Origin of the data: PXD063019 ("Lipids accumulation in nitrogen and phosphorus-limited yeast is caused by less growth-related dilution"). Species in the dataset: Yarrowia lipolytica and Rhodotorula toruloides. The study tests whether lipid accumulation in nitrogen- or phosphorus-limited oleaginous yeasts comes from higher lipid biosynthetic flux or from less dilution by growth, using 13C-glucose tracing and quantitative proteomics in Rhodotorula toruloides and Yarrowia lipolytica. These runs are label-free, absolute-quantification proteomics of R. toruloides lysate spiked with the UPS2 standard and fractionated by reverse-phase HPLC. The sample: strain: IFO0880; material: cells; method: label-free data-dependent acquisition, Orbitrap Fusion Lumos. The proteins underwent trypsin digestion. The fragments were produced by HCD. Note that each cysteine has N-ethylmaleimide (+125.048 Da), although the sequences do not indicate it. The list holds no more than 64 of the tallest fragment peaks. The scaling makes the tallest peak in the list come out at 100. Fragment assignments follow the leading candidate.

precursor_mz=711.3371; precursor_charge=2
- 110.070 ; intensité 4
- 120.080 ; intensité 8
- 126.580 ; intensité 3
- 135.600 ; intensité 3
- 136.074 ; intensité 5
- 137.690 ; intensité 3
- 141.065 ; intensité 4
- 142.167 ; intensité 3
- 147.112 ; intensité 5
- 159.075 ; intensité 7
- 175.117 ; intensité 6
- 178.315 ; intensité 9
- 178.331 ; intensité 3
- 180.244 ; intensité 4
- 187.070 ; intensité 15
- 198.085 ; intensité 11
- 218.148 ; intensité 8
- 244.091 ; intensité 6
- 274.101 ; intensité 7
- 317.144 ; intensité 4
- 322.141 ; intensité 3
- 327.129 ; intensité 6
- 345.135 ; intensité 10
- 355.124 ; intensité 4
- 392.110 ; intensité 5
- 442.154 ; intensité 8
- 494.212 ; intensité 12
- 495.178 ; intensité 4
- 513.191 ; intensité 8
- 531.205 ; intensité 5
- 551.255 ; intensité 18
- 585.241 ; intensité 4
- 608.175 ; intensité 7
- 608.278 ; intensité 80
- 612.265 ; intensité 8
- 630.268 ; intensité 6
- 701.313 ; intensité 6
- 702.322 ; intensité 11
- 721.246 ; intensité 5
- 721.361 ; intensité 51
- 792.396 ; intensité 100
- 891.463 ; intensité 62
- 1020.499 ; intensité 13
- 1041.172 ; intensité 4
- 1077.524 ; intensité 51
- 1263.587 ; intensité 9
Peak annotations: y1+ 175.117, y5+ 551.255, y6+ 608.278, y7+ 721.361, y8+ 792.396, y9+ 891.463, y10+ 1020.499, y11+ 1077.524, y13+ 1263.587, b2+ 159.075, b4+ 345.135, b6+ 531.205, b7+ 630.268, b2-H2O+ 141.065, b3-H2O+ 198.085, b4-H2O+ 327.129, b6-H2O+ 513.191, b7-H2O+ 612.265, a4+ 317.144, parent-H2O++ 702.322, internal-GE 187.070, internal-GEG 244.091, internal-SGE 274.101
Rank 1: ASGEGEVALGGSMTR
Posterior probability: 0.99
Other possibilities: none in contention
Chemical formula: C56H96N18O23S; Theoretical neutral mass: 1420.6616 Da; Error: -1.4 ppm; Share of listed intensity explained: 81%; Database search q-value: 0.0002; Precursor neutral mass: 1420.660 Da